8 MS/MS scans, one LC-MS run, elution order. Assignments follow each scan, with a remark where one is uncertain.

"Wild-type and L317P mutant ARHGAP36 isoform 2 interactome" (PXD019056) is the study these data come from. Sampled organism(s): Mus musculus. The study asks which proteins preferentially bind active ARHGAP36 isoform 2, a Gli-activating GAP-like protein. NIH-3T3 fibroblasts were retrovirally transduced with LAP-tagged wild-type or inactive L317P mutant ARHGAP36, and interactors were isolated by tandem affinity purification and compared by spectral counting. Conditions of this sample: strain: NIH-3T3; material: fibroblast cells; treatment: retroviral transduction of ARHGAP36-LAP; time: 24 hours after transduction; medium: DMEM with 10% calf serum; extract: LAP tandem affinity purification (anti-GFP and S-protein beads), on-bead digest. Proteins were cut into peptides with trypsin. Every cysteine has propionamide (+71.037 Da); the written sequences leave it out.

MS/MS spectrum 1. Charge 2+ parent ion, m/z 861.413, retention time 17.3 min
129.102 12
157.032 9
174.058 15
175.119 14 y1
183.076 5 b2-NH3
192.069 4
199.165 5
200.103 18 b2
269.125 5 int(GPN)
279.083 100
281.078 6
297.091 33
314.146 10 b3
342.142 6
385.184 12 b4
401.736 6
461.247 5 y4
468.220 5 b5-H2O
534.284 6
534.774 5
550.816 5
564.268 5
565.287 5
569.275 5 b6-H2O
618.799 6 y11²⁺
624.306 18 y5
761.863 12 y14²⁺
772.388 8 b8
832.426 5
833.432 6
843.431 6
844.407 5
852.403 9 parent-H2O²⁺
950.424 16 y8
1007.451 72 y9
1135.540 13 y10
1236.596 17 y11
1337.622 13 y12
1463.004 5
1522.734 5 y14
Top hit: AQNATTKGPNDYSQAR, 0.99
Mods: none
Formula: C70H112N24O27
Backbone bonds with an ion: 10 of 15
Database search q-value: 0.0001
Protein match: Melanoma-associated antigen D1 (Maged1, Q9QYH6)

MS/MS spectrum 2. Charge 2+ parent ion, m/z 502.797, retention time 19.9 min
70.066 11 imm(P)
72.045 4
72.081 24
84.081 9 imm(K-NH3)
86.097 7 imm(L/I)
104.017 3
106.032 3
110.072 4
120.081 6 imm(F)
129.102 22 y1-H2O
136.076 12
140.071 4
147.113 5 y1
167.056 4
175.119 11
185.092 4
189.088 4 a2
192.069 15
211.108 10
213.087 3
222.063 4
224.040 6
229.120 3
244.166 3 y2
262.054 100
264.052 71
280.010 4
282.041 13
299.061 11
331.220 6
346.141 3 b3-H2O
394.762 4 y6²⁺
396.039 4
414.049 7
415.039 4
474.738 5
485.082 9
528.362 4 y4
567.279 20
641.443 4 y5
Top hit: DTFLKRPK, 0.90
Mods: none
Formula: C46H77N13O12
Backbone bonds with an ion: 5 of 7
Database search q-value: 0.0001
Protein match: Box C/D snoRNA protein 1 (Znhit6, Q3UFB2)

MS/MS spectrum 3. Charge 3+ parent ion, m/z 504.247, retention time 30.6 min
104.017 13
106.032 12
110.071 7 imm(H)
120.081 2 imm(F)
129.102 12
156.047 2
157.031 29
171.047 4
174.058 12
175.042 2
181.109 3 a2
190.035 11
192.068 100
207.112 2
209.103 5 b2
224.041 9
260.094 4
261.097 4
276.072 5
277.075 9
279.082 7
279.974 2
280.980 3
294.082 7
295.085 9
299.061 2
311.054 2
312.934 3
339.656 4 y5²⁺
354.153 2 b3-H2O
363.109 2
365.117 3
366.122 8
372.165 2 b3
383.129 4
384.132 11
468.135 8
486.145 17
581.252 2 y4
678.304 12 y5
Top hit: HAYVSFKPCMTR, 0.90
Mods: only the fixed ones
Formula: C67H103N19O17S2
Backbone bonds with an ion: 4 of 11
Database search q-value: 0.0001
Protein match: E3 ubiquitin-protein ligase Praja-2 (Pja2, Q80U04)

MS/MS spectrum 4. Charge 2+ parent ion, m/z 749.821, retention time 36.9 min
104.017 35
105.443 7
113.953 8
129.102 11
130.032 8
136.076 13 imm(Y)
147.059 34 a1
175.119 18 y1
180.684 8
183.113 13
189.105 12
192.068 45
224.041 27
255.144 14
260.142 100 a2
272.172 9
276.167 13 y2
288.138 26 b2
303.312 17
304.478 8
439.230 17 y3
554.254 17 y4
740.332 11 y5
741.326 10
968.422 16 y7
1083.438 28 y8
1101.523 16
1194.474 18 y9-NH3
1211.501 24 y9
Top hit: CLQDNNWDYTR, 0.99
Mods: only the fixed ones
Formula: C63H91N19O22S
Backbone bonds with an ion: 8 of 10
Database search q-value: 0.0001
Protein match: Nuclear RNA export factor 1 (Nxf1, Q99JX7)

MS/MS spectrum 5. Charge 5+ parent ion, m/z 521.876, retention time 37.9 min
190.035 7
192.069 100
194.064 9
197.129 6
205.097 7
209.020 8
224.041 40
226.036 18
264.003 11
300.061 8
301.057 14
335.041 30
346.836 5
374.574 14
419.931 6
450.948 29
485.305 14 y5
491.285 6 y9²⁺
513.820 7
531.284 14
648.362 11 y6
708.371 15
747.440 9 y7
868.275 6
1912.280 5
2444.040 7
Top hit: TQTVHSTYSHQQLIPHVYPVAAK, 0.60

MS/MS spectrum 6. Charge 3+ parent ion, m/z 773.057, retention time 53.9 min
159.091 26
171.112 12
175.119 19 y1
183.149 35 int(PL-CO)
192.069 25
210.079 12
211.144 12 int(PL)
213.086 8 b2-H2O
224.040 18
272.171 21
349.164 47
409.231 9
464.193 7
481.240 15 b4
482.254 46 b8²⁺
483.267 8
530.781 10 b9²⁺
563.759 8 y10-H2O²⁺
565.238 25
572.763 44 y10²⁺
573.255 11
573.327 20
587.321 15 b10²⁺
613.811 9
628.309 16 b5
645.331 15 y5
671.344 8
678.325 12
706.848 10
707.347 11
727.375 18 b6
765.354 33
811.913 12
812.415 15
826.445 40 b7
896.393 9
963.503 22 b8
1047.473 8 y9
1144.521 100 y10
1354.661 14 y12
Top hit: [Acetyl]-TSIHFVVHPLPGTEDQLNDR, 0.99
Mods: acetylation on the N-terminus
Formula: C102H157N29O33
Backbone bonds with an ion: 10 of 19
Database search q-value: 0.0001
Protein match: E3 ubiquitin-protein ligase UBR5 (Ubr5, Q80TP3)

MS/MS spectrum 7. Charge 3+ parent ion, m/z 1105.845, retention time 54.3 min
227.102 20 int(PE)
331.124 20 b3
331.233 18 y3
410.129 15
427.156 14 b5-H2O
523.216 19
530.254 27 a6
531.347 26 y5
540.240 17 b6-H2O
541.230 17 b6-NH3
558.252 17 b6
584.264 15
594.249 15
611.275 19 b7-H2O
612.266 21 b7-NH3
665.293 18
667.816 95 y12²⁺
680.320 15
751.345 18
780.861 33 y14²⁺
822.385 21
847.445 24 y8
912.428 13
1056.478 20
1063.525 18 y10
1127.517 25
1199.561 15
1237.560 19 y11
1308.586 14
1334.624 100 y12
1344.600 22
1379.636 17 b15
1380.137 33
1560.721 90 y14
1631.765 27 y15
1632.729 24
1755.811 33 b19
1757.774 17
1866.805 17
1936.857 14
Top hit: TNDGGLAAGSPAMHVASFAPEPCTDNSDSLIAK, 0.90
Mods: only the fixed ones
Formula: C139H219N39O51S2
Backbone bonds with an ion: 11 of 32
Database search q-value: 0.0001
Protein match: A-kinase anchor protein 8 (Akap8, Q9DBR0)

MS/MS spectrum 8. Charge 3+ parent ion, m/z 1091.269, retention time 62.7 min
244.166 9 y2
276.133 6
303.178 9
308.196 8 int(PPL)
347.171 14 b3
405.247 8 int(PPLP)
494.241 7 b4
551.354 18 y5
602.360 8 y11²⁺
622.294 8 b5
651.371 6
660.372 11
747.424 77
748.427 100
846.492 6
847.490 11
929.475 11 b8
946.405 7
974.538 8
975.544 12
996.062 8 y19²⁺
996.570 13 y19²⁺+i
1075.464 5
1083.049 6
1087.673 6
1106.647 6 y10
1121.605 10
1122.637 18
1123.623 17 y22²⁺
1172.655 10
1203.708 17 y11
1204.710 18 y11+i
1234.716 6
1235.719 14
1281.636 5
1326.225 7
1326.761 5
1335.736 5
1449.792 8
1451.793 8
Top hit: AFQFQPPLPPGTPPPLPQGTPPPLFTPPLPK, 0.90
Mods: none
Formula: C161H239N35O38
Backbone bonds with an ion: 10 of 30
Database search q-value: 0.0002
Protein match: Zinc finger CCHC domain-containing protein 8 (Zcchc8, Q9CYA6)